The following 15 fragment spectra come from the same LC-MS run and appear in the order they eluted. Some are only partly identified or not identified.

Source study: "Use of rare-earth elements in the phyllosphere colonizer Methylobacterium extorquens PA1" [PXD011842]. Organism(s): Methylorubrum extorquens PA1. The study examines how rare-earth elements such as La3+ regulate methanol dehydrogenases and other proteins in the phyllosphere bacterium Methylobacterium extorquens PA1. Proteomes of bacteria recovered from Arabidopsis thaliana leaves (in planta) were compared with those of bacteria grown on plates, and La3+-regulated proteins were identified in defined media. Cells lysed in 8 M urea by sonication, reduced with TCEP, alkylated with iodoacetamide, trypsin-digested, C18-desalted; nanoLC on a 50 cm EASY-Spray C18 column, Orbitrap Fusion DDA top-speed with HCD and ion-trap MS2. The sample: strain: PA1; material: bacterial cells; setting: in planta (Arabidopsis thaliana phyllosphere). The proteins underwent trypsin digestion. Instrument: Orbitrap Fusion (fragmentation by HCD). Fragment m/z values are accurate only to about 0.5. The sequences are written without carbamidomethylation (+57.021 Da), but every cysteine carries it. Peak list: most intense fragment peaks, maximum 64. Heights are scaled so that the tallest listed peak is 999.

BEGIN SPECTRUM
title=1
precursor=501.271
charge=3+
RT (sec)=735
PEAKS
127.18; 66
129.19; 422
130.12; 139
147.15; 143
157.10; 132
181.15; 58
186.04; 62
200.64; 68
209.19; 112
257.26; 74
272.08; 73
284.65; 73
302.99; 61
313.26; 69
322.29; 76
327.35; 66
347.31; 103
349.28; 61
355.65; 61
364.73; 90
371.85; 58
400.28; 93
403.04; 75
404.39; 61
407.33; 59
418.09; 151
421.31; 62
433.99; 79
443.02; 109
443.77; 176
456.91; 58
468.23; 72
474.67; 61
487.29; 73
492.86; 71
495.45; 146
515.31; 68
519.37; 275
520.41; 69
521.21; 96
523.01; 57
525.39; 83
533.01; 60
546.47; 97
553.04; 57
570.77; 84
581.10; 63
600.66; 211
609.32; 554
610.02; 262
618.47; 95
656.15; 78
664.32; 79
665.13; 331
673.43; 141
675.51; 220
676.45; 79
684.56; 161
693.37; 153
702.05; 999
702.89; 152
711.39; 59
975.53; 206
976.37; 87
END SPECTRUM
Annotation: 147.15 -> y(1); 347.31 -> y(3); 519.37 -> y(5); 618.47 -> y(6); 675.51 -> y(7); 975.53 -> y(10); 581.10 -> y(12) 2+; 609.32 -> y(13) 2+; 673.43 -> y(14) 2+; 702.05 -> y(15) 2+; 157.10 -> b(2); 443.02 -> b(10) 2+; 400.28 -> y(4)-H2O; 257.26 -> a(3); 129.19 -> a(2) or y(1)-H2O; 495.45 -> parent-H2O 3+; 520.41 -> y(5) M+1; 676.45 -> y(7) M+1; 976.37 -> y(10) M+1
Peptide: VGQGGKGNEGVTATVK
Est. probability: 0.99
Competing matches: none in contention
Molecular formula: C62H108N20O23 | Explained intensity: 48% | Measured neutral mass: 1500.791 Da

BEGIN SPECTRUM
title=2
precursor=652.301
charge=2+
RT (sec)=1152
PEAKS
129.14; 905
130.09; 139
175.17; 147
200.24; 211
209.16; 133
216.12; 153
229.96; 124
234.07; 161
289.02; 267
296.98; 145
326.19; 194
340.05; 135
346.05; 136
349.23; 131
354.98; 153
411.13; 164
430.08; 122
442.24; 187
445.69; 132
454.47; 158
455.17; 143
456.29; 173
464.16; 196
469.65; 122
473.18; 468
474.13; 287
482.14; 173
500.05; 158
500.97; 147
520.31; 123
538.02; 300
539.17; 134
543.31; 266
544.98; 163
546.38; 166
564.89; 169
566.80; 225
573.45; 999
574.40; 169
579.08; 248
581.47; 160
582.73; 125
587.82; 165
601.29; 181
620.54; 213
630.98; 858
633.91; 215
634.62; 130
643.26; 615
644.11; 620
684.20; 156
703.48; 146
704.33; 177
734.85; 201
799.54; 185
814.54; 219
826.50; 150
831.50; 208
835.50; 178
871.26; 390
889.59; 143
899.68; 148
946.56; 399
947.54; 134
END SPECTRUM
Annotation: 473.18 -> y(4); 601.29 -> y(5); 889.59 -> y(7); 946.56 -> y(8); 538.02 -> y(9) 2+; 573.45 -> y(10) 2+; 229.96 -> b(2); 543.31 -> b(5); 703.48 -> b(6); 831.50 -> b(7); 643.26 -> parent-H2O 2+; 947.54 -> y(8) M+1
Peptide: [Carbamyl]-DAKGQCKPLDE
Est. probability: 0.60
Competing matches: none in contention
Measured neutral mass: 1302.587 Da

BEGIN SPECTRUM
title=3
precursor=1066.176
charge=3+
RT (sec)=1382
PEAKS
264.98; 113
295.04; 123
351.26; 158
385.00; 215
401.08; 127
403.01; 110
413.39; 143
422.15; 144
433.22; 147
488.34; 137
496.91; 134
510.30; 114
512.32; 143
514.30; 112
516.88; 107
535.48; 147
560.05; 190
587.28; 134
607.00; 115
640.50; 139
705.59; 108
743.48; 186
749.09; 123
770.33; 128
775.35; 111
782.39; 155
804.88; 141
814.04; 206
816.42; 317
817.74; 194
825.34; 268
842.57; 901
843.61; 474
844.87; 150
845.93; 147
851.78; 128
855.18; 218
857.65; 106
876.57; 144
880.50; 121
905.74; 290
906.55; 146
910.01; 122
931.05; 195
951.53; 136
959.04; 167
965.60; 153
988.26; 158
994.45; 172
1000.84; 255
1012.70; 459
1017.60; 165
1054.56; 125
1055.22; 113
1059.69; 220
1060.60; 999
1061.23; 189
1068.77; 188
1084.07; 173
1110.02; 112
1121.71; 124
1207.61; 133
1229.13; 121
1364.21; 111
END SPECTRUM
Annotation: -
Peptide: unassigned
Measured neutral mass: 3195.506 Da

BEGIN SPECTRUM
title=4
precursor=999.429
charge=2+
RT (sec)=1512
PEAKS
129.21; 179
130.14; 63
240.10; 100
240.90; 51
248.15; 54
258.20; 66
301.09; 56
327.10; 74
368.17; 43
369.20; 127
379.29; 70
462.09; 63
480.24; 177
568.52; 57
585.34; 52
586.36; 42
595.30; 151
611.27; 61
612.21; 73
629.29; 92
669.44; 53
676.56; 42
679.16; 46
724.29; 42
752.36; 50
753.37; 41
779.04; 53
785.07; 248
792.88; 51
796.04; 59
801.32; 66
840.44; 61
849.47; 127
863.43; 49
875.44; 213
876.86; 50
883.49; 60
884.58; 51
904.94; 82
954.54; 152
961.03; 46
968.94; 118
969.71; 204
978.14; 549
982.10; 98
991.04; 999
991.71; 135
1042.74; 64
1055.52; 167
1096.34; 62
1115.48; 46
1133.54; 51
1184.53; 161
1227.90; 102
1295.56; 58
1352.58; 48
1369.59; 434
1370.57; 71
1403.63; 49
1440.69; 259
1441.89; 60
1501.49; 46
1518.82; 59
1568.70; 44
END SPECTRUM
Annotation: 248.15 -> y(2); 379.29 -> y(3); 480.24 -> y(4); 595.30 -> y(5); 883.49 -> y(7); 954.54 -> y(8); 1055.52 -> y(9); 1184.53 -> y(10); 1369.59 -> y(12); 1440.69 -> y(13); 1568.70 -> y(14); 785.07 -> y(14) 2+; 849.47 -> y(15) 2+; 301.09 -> b(2); 629.29 -> b(5); 1115.48 -> b(10); 1403.63 -> b(12); 129.21 -> y(1)-H2O; 1295.56 -> y(11)-NH3; 1352.58 -> y(12)-NH3; 840.44 -> y(15)-H2O 2+; 611.27 -> b(5)-H2O; 612.21 -> b(5)-NH3; 669.44 -> b(6)-NH3; 1370.57 -> y(12) M+1; 1441.89 -> y(13) M+1
Peptide: [Carbamyl]-EQEKAGQETACQDTMTK
Est. probability: 0.80
Competing matches: none in contention
Measured neutral mass: 1996.843 Da

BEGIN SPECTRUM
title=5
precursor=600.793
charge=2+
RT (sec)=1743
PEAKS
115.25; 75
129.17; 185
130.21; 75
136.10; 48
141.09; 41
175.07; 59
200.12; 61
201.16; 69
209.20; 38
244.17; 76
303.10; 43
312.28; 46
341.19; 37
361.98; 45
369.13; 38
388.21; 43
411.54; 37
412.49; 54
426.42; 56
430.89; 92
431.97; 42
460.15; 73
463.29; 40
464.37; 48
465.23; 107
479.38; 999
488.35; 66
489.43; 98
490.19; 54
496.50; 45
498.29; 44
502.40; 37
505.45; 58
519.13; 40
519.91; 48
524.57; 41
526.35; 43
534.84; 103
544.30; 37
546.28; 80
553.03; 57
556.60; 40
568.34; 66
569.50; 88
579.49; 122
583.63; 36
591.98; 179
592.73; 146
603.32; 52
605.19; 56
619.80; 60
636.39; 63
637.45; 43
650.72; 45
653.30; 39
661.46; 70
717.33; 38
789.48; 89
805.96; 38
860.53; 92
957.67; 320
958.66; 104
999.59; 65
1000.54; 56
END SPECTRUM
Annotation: 489.43 -> y(3); 546.28 -> y(4); 661.46 -> y(5); 789.48 -> y(6); 860.53 -> y(7); 430.89 -> y(7) 2+; 957.67 -> y(8); 479.38 -> y(8) 2+; 115.25 -> b(1); 244.17 -> b(2); 341.19 -> b(3); 534.84 -> y(9)-H2O 2+; 591.98 -> parent-H2O 2+; 958.66 -> y(8) M+1
Peptide: [Carbamyl]-AEPAQDGWKR
Est. probability: 0.85
Competing matches: none in contention
Molecular formula: C51H77N17O17 | Explained intensity: 46% | Measured neutral mass: 1199.571 Da

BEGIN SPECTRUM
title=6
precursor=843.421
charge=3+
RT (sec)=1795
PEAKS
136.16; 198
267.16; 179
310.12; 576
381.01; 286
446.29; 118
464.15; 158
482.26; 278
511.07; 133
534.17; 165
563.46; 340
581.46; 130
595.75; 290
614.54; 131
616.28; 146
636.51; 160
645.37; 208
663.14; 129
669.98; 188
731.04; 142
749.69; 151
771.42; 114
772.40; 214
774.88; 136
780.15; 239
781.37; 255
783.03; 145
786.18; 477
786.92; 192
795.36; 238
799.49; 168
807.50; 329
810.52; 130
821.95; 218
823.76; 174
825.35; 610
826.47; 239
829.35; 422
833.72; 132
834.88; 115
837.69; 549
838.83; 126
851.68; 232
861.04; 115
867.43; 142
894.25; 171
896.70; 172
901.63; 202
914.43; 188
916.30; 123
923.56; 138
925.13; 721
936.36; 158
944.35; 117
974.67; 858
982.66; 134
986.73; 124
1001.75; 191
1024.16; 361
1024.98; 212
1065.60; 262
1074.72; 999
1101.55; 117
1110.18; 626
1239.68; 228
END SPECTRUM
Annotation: 446.29 -> y(4); 867.43 -> y(8); 982.66 -> y(9); 1239.68 -> y(12); 669.98 -> y(13) 2+; 795.36 -> y(16) 2+; 896.70 -> y(18) 2+; 925.13 -> y(19) 2+; 974.67 -> y(20) 2+; 1024.16 -> y(21) 2+; 1074.72 -> y(22) 2+; 1110.18 -> y(23) 2+; 786.18 -> y(24) 3+; 310.12 -> b(2); 381.01 -> b(3); 482.26 -> b(4); 581.46 -> b(5); 595.75 -> b(12) 2+; 645.37 -> b(13) 2+; 464.15 -> b(4)-H2O; 636.51 -> b(13)-H2O 2+; 837.69 -> parent-H2O 3+
Peptide: [Carbamyl]-EHATVVGSDGGHVGTVDHVGKGEIK
Est. probability: 0.55
Competing matches: none in contention
Measured neutral mass: 2527.241 Da

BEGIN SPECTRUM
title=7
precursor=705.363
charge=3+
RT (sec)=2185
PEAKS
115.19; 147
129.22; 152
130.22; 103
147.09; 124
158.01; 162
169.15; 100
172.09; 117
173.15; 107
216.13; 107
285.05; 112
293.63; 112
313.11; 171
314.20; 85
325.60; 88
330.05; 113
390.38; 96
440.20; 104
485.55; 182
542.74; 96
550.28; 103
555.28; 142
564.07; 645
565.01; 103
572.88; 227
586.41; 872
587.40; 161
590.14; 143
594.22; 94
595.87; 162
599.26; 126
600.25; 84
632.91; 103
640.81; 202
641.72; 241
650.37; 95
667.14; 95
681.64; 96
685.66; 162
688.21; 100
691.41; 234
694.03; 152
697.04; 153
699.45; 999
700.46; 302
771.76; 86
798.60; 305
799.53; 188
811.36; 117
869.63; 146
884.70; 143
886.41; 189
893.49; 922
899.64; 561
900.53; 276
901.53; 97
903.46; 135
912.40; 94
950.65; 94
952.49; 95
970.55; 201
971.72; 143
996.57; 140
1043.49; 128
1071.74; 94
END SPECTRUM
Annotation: 147.09 -> y(1); 586.41 -> y(5); 699.45 -> y(6); 798.60 -> y(7); 899.64 -> y(8); 970.55 -> y(9); 1071.74 -> y(10); 950.65 -> y(18) 2+; 158.01 -> b(1); 330.05 -> b(3); 1043.49 -> b(10); 572.88 -> b(11) 2+; 313.11 -> b(3)-NH3; 811.36 -> b(8)-NH3; 912.40 -> b(9)-NH3; 599.26 -> b(12)-H2O 2+; 587.40 -> y(5) M+1; 700.46 -> y(6) M+1; 799.53 -> y(7) M+1; 900.53 -> y(8) M+1; 971.72 -> y(9) M+1
Peptide: [Carbamyl]-NGDPSKGETNTATVLPVKDK
Est. probability: 0.65
Competing matches: none in contention
Measured neutral mass: 2113.067 Da

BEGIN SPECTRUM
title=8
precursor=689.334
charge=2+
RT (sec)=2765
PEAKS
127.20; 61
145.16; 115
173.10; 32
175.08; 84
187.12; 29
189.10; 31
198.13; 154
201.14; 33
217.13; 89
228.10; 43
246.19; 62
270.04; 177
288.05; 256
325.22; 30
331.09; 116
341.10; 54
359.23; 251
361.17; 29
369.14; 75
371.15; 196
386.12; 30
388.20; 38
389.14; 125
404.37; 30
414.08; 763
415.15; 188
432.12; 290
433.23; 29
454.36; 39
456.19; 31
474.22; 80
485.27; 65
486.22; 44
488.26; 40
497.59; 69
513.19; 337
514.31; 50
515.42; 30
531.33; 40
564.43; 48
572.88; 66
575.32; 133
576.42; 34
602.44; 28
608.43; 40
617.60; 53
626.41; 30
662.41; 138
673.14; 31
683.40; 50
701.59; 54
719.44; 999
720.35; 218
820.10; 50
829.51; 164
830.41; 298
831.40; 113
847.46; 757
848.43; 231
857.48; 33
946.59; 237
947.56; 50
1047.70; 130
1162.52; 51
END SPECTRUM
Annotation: 175.08 -> y(1); 246.19 -> y(2); 359.23 -> y(3); 474.22 -> y(4); 575.32 -> y(5); 662.41 -> y(6); 719.44 -> y(7); 847.46 -> y(8); 946.59 -> y(9); 1047.70 -> y(10); 1162.52 -> y(11); 145.16 -> b(1); 331.09 -> b(3); 432.12 -> b(4); 531.33 -> b(5); 228.10 -> y(2)-H2O; 829.51 -> y(8)-H2O; 830.41 -> y(8)-NH3; 198.13 -> b(2)-H2O; 414.08 -> b(4)-H2O; 513.19 -> b(5)-H2O; 415.15 -> b(4)-H2O M+1; 433.23 -> b(4) M+1; 514.31 -> b(5)-H2O M+1; 576.42 -> y(5) M+1; 720.35 -> y(7) M+1; 831.40 -> y(8)-NH3 M+1; 848.43 -> y(8) M+1; 947.56 -> y(9) M+1
Peptide: [Carbamyl]-TADTVQGSTDLAR
Est. probability: 0.90
Competing matches: none in contention
Molecular formula: C54H92N18O24 | Explained intensity: 74% | Measured neutral mass: 1376.653 Da

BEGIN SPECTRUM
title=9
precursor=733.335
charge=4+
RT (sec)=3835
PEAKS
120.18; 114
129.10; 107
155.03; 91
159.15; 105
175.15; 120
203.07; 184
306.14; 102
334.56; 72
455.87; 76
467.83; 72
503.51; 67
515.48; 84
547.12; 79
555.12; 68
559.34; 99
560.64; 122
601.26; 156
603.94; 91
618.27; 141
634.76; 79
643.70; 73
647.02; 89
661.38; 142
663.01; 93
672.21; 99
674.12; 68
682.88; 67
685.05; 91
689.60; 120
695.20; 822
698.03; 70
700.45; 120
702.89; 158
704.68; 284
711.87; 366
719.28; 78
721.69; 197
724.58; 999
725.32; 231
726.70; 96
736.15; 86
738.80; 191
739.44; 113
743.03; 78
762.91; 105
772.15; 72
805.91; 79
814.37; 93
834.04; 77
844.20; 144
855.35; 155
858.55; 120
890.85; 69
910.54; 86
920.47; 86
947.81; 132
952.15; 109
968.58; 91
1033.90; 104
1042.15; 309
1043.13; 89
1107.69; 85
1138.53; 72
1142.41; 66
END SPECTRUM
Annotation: 858.55 -> y(7); 547.12 -> y(9) 2+; 603.94 -> y(10) 2+; 661.38 -> y(11) 2+; 844.20 -> y(14) 2+; 643.70 -> y(16) 3+; 663.01 -> y(17) 3+; 1042.15 -> y(18) 2+; 695.20 -> y(18) 3+; 1107.69 -> y(19) 2+; 834.04 -> y(21) 3+; 203.07 -> b(2); 618.27 -> b(5); 890.85 -> b(23) 3+; 129.10 -> y(1)-H2O; 175.15 -> a(2); 601.26 -> b(5)-NH3 or y(15) 3+; 704.68 -> b(12) 2+ or y(12) 2+; 120.18 -> Imm-F; 159.15 -> Imm-W
Peptide: SDDNWVMPGKNYDSN[Deamidated]NFSDLKQINK
Est. probability: 0.60
Competing matches: SDDNWVMPGKNYDSNN[Deamidated]FSDLKQINK (confidence 0.25); SDDNWVMPGKNYDSNNFSDLKQIN[Deamidated]K (confidence 0.05)
Positional isomers that this scan does not fully resolve.
Measured neutral mass: 2929.311 Da

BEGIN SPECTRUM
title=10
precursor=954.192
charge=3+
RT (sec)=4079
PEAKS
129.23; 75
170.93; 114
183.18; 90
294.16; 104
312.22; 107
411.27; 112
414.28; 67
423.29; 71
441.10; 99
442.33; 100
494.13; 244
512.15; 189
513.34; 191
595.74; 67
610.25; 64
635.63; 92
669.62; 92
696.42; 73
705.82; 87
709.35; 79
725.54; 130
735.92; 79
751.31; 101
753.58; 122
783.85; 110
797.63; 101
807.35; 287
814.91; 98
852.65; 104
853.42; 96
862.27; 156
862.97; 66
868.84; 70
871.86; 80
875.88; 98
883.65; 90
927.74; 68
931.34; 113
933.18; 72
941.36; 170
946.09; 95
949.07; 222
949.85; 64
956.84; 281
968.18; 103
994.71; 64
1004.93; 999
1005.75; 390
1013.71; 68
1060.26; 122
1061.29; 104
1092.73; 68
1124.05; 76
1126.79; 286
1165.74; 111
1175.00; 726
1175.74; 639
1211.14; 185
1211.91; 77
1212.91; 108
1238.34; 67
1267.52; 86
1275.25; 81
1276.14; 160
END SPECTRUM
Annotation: 797.63 -> y(8); 956.84 -> y(19) 2+; 1004.93 -> y(20) 2+; 1126.79 -> y(22) 2+; 1175.00 -> y(23) 2+; 783.85 -> y(23) 3+; 1211.14 -> y(24) 2+; 1275.25 -> y(25) 2+; 312.22 -> b(3); 441.10 -> b(4); 512.15 -> b(5); 595.74 -> b(12) 2+; 294.16 -> b(3)-H2O; 423.29 -> b(4)-H2O; 494.13 -> b(5)-H2O; 931.34 -> b(9)-H2O; 170.93 -> a(2); 753.58 -> y(15)-H2O 2+ or b(15)-H2O 2+
Peptide: TPIEAPDQPPGSFAN[Deamidated]VVDKVKPGVVAVK
Est. probability: 0.55
Competing matches: TPIEAPDQPPGSFANVVDKVKPGVVAVK with an M+1 precursor (confidence 0.20)
Deamidation and a 13C precursor both add about 1 Da.
Measured neutral mass: 2859.554 Da

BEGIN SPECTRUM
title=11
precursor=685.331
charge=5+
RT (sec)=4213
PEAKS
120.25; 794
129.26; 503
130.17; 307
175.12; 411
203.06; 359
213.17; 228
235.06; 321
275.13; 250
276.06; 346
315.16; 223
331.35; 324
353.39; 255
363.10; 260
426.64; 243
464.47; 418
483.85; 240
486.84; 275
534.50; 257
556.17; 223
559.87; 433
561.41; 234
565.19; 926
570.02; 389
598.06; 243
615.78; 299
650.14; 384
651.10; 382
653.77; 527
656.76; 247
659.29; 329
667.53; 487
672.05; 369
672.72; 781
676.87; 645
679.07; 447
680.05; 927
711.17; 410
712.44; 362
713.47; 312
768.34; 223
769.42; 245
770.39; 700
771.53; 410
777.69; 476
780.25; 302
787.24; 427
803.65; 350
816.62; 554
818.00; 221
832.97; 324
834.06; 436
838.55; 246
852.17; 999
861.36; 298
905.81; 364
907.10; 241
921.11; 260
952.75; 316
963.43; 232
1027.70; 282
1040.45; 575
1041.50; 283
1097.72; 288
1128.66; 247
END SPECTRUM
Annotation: 175.12 -> y(1); 770.39 -> y(6); 1027.70 -> y(9); 1128.66 -> y(10); 672.05 -> y(12) 2+; 598.06 -> y(16) 3+; 952.75 -> y(17) 2+; 315.16 -> b(3); 711.17 -> b(13) 2+; 816.62 -> b(15) 2+; 852.17 -> b(16) 2+; 1040.45 -> b(19) 2+; 963.43 -> b(9)-H2O; 120.25 -> Imm-F; 771.53 -> y(6) M+1
Peptide: GEKPSSFFTDRPAPNAFDDLTTGSIGTHWNR with an M+1 precursor
Est. probability: 0.99
Competing matches: none in contention
Molecular formula: C151H221N43O49 | Explained intensity: 27% | Measured neutral mass: 3421.619 Da (M+1 peak)

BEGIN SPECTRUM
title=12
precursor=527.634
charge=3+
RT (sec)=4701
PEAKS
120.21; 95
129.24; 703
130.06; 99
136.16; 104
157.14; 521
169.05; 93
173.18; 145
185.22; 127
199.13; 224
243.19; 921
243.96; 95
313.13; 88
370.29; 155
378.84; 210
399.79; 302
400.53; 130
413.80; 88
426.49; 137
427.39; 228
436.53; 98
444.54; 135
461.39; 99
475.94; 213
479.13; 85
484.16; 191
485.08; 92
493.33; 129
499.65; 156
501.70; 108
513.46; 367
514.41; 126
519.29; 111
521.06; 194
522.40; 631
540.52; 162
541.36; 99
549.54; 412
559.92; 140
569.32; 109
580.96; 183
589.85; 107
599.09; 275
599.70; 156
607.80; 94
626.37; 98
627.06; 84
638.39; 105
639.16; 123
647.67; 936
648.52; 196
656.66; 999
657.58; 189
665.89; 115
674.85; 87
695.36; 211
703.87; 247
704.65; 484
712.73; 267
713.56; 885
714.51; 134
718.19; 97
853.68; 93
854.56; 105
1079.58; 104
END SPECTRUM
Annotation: 243.19 -> y(4) 2+; 378.84 -> y(6) 2+; 436.53 -> y(7) 2+; 549.54 -> y(9) 2+; 599.09 -> y(10) 2+; 399.79 -> y(10) 3+; 656.66 -> y(11) 2+; 475.94 -> y(12) 3+; 157.14 -> b(1); 129.24 -> a(1); 703.87 -> b(12) 2+ or y(12)-H2O 2+
Peptide: [Carbamyl]-IIDVIIDRDGRPR
Est. probability: 0.90
Competing matches: none in contention
Molecular formula: C67H117N23O21 | Explained intensity: 34% | Measured neutral mass: 1579.880 Da

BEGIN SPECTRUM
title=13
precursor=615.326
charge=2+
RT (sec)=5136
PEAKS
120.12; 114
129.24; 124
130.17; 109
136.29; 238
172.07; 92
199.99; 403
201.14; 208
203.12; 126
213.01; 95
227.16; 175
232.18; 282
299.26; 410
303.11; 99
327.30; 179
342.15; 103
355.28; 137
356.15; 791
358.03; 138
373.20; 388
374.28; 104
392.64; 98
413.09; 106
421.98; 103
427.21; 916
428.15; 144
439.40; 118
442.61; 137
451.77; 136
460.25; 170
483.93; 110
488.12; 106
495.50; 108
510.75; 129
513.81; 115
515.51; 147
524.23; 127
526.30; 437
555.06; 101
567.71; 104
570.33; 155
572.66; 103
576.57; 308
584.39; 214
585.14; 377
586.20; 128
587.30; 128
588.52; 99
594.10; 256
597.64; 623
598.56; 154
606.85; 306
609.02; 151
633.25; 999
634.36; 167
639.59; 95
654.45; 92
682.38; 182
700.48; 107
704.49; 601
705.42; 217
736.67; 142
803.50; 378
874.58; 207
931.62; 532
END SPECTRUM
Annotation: 232.18 -> y(2); 303.11 -> y(3); 576.57 -> y(5); 633.25 -> y(6); 704.49 -> y(7); 803.50 -> y(8); 874.58 -> y(9); 931.62 -> y(10); 199.99 -> b(2); 299.26 -> b(3); 356.15 -> b(4); 427.21 -> b(5); 526.30 -> b(6); 597.64 -> b(7); 654.45 -> b(8); 172.07 -> a(2); 428.15 -> b(5) M+1; 598.56 -> b(7) M+1; 634.36 -> y(6) M+1; 705.42 -> y(7) M+1
Peptide: [Carbamyl]-GVVGAVAGCLAGR
Est. probability: 0.90
Competing matches: none in contention
Molecular formula: C50H88N18O16S | Explained intensity: 54% | Measured neutral mass: 1228.637 Da

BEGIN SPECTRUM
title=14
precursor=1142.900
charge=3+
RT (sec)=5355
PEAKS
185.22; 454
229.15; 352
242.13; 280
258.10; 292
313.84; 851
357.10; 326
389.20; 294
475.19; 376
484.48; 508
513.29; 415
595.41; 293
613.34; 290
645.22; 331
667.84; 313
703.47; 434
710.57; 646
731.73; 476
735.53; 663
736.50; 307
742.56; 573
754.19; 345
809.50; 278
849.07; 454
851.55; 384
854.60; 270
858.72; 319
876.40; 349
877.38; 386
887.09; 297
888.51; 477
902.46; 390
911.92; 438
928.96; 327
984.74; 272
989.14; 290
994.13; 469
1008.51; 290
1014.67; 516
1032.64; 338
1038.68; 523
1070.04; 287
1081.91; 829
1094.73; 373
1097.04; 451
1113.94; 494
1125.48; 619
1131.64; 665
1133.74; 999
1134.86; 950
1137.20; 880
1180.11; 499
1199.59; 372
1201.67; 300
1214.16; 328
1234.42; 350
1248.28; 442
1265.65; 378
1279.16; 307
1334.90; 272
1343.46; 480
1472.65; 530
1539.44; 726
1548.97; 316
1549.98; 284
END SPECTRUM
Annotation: 1334.90 -> y(13); 911.92 -> y(19) 2+; 1113.94 -> y(23) 2+; 1279.16 -> y(26) 2+; 1343.46 -> y(27) 2+; 1472.65 -> y(29) 2+; 185.22 -> b(2); 484.48 -> b(5); 613.34 -> b(6); 742.56 -> b(7); 1201.67 -> b(11); 595.41 -> b(6)-H2O; 1081.91 -> y(32) 3+ or b(22)-H2O 2+; 1137.20 -> parent-H2O 3+
Peptide: ALEVAEEKEAMAQFGSADSGASLGDILGAAFN[Deamidated]KK
Est. probability: 0.35
Competing matches: ALEVAEEKEAMAQFGSADSGASLGDILGAAFNKK with an M+1 precursor (confidence 0.30)
Measured neutral mass: 3425.678 Da

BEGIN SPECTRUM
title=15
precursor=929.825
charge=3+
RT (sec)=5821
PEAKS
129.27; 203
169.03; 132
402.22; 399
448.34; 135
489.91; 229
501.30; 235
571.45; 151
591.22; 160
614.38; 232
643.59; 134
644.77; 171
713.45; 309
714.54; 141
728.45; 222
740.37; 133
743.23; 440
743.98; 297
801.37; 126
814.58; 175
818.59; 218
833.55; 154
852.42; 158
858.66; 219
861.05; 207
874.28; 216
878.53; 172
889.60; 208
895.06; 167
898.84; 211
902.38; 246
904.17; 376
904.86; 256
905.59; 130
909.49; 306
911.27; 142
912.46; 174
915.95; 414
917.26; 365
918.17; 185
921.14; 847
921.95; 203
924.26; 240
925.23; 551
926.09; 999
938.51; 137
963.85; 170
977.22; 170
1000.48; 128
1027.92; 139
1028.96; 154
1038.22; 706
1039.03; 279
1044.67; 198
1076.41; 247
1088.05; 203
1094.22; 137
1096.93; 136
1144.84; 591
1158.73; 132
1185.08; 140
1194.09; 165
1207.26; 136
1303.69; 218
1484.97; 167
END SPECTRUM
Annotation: 818.59 -> y(7); 889.60 -> y(8); 1484.97 -> y(13); 743.23 -> y(13) 2+; 874.28 -> y(15) 2+; 1038.22 -> y(18) 2+; 1088.05 -> y(19) 2+; 1194.09 -> y(21) 2+; 402.22 -> b(4); 501.30 -> b(5); 614.38 -> b(6); 713.45 -> b(7); 1303.69 -> b(12); 1207.26 -> b(22) 2+; 571.45 -> y(5)-H2O; 643.59 -> b(12)-H2O 2+; 924.26 -> parent-H2O 3+; 714.54 -> b(7) M+1
Peptide: [Carbamyl]-ATGEVLVAEKFDPVVNWATKVDLDK
Est. probability: 0.35
Competing matches: none in contention
Measured neutral mass: 2786.453 Da